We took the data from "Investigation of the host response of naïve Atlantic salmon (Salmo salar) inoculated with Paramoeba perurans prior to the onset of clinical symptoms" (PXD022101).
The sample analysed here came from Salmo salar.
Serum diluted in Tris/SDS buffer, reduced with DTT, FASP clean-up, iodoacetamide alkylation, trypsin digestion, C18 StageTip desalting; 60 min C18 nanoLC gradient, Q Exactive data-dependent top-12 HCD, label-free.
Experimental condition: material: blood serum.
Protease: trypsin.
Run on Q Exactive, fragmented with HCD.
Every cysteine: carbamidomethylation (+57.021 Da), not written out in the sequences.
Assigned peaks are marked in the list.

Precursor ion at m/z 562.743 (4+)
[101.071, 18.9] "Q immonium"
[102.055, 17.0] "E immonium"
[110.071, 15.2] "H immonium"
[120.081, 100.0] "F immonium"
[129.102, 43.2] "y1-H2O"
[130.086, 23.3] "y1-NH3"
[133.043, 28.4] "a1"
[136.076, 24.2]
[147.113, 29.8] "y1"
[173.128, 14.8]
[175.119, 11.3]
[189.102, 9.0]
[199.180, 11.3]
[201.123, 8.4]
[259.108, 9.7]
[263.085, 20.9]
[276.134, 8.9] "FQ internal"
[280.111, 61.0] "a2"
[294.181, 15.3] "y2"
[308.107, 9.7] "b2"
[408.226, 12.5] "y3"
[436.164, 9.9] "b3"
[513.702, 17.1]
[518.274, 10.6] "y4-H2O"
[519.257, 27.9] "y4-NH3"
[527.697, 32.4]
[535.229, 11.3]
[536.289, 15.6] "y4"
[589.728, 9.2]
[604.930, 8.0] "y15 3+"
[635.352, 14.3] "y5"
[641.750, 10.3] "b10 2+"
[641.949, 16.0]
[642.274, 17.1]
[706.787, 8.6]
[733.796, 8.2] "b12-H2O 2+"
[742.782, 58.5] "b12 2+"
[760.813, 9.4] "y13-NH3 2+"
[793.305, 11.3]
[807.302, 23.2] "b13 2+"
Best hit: CFQFQAPHVESDEVQNFK with a potassium ion in place of a proton (+37.956 Da); the site is not settled, very likely, 90%
Precursor neutral mass: 2246.943 Da